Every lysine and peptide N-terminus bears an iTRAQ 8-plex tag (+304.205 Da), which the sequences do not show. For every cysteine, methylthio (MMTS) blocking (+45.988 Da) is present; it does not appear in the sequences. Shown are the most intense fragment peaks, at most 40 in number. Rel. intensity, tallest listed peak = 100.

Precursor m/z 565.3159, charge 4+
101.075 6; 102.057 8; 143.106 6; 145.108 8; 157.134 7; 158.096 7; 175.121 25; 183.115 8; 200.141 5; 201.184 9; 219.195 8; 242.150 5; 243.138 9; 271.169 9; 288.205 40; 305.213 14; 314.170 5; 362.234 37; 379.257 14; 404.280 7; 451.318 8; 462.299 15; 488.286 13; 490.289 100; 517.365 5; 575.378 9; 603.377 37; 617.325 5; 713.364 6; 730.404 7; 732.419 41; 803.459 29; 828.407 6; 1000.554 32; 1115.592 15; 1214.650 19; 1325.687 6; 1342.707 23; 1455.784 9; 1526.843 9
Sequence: GQLEALQVDGGRLEAELR (high, 99%)
PTMs: only the fixed ones | Error: +0.5 ppm | Matched intensity: 79% | Backbone bonds with an ion: 14 of 17 | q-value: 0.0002 | Protein: Keratin, type II cytoskeletal 7 (KRT7, P08729) | Taxon: Homo sapiens | Neutral mass: 2257.234 Da
Explained peaks:
- y_1, 175.121
- y_2, 288.205
- y_4, 488.286
- y_5, 617.325
- y_6, 730.404
- y_9, 1000.554
- y_10, 1115.592
- y_11, 1214.650
- y_12, 1342.707
- y_13, 1455.784
- y_14, 1526.843
- b_1, 362.234
- b_2, 490.289
- b_3, 603.377
- b_4, 732.419
- b_5, 803.459
- y_12-NH3, 1325.687
- a_2, 462.299
- a_3, 575.378
- int QL, 242.150
- int LEA, 314.170
- cleaved tag, 305.213

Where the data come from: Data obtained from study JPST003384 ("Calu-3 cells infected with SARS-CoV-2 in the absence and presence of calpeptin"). Taxonomy: Homo sapiens. The sample: strain: Calu-3; material: cells. Digest: trypsin. What were the spectra measured on? TripleTOF 5600.